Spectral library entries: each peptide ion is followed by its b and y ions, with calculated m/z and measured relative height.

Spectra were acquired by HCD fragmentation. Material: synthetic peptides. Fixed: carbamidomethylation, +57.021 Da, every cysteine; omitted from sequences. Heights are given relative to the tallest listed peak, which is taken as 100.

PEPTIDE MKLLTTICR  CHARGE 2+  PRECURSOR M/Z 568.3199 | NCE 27
175.119	3	y1
260.143	51	b2
335.150	4	y2
373.227	36	b3
448.234	5	y3
486.311	16	b4
502.800	33	y8(2+)
549.281	20	y4
587.359	4	b5
650.329	61	y5
688.406	1	b6
763.413	64	y6
876.497	100	y7
1004.592	4	y8

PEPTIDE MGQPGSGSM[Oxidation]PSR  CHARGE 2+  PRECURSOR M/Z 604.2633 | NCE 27
189.069	5	b2
317.128	34	b3
359.204	9	y3
397.677	1	y8(2+)
446.203	67	y9(2+)
510.232	3	y10(2+)
558.234	2	b6
593.271	2	y5
650.293	8	y6
737.325	4	y7
794.346	9	y8
849.323	2	b9
891.399	100	y9
1076.479	2	y11

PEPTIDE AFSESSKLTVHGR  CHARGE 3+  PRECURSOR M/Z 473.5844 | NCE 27
175.119	6	y1
185.103	2	y3(2+)
219.113	15	b2
232.140	2	y2
306.145	2	b3
369.199	7	y3
449.267	5	y8(2+)
468.268	5	y4
492.783	16	y9(2+)
557.304	11	y10(2+)
569.315	9	y5
600.820	100	y11(2+)
674.354	11	y12(2+)
682.399	8	y6
984.559	2	y9

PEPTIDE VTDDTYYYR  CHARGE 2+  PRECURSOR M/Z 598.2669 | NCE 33
175.119	16	y1
201.123	21	b2
316.150	2	b3
338.182	8	y2
431.177	2	b4
501.246	20	y3
664.309	30	y4
765.357	53	y5
880.384	47	y6
995.411	100	y7
1096.458	60	y8

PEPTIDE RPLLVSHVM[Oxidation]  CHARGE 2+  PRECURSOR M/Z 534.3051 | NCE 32
166.053	34	y1
254.161	1	b2
265.122	41	y2
333.719	1	b6(2+)
367.245	2	b3
402.181	8	y3
402.248	100	b7(2+)
451.782	29	b8(2+)
456.255	2	y8(2+)
480.329	5	b4
489.213	9	y4
579.398	19	b5
588.281	3	y5
666.430	62	b6
701.365	1	y6
803.489	61	b7
902.557	7	b8
911.502	5	y8

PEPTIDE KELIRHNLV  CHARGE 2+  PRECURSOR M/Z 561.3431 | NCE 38
231.170	6	y2
258.145	10	b2
389.240	8	b6(2+)
446.262	38	b7(2+)
482.272	11	y4
502.804	16	b8(2+)
638.373	20	y5
640.414	9	b5
751.457	28	y6
777.473	6	b6
864.541	100	y7
891.516	15	b7
993.584	95	y8

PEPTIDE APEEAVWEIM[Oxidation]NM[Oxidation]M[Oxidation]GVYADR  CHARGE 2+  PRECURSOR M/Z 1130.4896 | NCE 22
175.119	17	y1
290.146	33	y2
361.183	67	y3
427.182	17	b4
498.219	33	b5
524.246	83	y4
597.288	100	b6
783.367	50	b7
827.372	17	y7
912.410	50	b8
1025.494	50	b9
1088.450	33	y9
1172.529	33	b10
1235.485	50	y10
1348.569	50	y11
1477.612	33	y12
1663.691	67	y13
1736.733	33	b15

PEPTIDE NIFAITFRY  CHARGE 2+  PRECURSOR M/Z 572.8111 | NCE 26
182.081	8	y1
228.134	29	b2
338.182	1	y2
375.203	13	b3
446.240	9	b4
459.248	3	y7(2+)
485.251	4	y3
559.324	2	b5
586.298	17	y4
699.382	21	y5
770.420	31	y6
917.488	100	y7

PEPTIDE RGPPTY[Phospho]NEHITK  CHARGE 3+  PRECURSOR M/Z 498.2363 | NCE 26
147.113	33	y1
204.621	4	b4(2+)
214.130	21	b2
248.160	45	y2
249.655	17	y4(2+)
311.183	24	b3
361.245	17	y3
371.198	15	y6(2+)
433.681	4	b7(2+)
492.713	13	y7(2+)
509.283	39	b5
566.732	100	b9(2+)
591.763	9	y9(2+)
623.274	45	b10(2+)
627.346	18	y5
640.290	19	y10(2+)
668.800	4	y11(2+)
673.798	61	b11(2+)
741.389	34	y6
752.313	17	b6
866.356	13	b7
984.419	24	y7
995.398	23	b8
1085.466	8	y8

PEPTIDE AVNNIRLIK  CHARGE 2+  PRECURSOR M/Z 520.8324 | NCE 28
147.113	45	y1
171.113	35	b2
260.197	8	y2
285.156	9	b3
334.696	9	b6(2+)
373.281	3	y3
391.238	12	b7(2+)
399.199	5	b4
435.780	61	y7(2+)
447.780	3	b8(2+)
485.314	29	y8(2+)
529.382	18	y4
642.466	11	y5
668.384	12	b6
756.509	24	y6
781.468	35	b7
870.552	100	y7
894.552	55	b8

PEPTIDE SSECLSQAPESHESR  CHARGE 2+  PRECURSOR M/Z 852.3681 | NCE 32
175.071	3	b2
175.119	4	y1
262.151	12	y2
304.114	6	b3
391.194	6	y3
421.194	1	y7(2+)
456.712	1	y8(2+)
464.145	13	b4
528.253	6	y4
564.257	3	y10(2+)
577.229	9	b5
615.284	14	y5
620.799	2	y11(2+)
664.261	4	b6
700.815	5	y12(2+)
744.327	3	y6
765.336	4	y13(2+)
792.319	3	b7
808.852	2	y14(2+)
841.380	100	y7
863.356	6	b8
912.417	50	y8
1040.476	21	y9
1127.508	61	y10
1240.592	16	y11
1313.543	2	b12
1400.622	5	y12
1442.585	2	b13

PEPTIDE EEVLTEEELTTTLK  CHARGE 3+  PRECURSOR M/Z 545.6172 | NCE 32
147.113	51	y1
259.092	100	b2
260.197	14	y2
358.161	47	b3
361.245	33	y3
462.292	16	y4
471.245	11	b4
563.340	47	y5
572.293	16	b5
676.424	26	y6
701.335	11	b6
753.401	11	y13(2+)
805.467	30	y7
830.378	5	b7
934.509	23	y8
1063.552	5	y9
1164.599	7	y10

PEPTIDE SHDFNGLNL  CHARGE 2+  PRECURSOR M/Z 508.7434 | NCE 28
132.102	27	y1
225.098	11	b2
246.145	48	y2
301.122	1	b5(2+)
329.633	6	b6(2+)
340.125	11	b3
386.175	4	b7(2+)
443.196	2	b8(2+)
487.194	11	b4
601.237	16	b5
658.258	100	b6
771.342	66	b7
885.385	31	b8

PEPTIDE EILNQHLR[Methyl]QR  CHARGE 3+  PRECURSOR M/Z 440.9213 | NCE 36
175.119	20	y1
243.134	5	b2
293.693	8	y4(2+)
303.178	14	y2
362.222	21	y5(2+)
426.252	27	y6(2+)
473.294	2	y3
483.273	94	y7(2+)
509.793	2	b8(2+)
539.815	100	y8(2+)
586.378	2	y4
596.357	6	y9(2+)
723.437	2	y5